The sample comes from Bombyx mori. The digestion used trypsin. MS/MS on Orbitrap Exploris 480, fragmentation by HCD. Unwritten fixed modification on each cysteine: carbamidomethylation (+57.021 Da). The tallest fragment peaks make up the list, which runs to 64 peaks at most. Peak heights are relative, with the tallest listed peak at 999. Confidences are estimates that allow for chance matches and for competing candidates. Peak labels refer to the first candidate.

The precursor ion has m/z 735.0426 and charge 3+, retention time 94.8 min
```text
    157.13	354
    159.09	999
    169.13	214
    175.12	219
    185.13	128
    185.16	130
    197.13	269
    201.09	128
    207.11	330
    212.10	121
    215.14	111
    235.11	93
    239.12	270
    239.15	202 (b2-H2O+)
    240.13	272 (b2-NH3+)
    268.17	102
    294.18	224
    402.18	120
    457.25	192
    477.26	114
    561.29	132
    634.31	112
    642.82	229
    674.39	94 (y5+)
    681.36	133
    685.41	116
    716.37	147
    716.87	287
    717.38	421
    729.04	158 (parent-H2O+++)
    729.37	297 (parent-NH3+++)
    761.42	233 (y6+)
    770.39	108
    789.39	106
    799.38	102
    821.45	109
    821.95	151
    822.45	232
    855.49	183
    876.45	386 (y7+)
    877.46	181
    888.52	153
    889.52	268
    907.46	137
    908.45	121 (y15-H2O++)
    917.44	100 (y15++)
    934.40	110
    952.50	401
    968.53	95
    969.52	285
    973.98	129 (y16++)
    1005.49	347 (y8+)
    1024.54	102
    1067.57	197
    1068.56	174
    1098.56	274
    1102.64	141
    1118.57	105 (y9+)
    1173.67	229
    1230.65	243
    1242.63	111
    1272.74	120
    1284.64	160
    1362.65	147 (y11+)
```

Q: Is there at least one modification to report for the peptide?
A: No, nothing to report.

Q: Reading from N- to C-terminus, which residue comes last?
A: Lysine [K].

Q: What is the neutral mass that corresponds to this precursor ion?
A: 2202.106 Da = 3 × (m/z − 1.00728).

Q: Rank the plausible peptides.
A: QKLEQTLDELEDSLEREK
Estimated confidence: 0.99

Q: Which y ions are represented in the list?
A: y5, y6, y7, y8, y9, y11, y15 and y16.

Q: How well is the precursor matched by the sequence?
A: The theoretical m/z is 735.0411, which gives an error of +2.0 ppm.

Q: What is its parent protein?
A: Myosin heavy chain, muscle (A0A8R2LWZ0), residues 1030 to 1047 (not unique: other genes encoding it, 27).

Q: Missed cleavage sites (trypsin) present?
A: No cut occurred after K2 and R16, so the count is 2.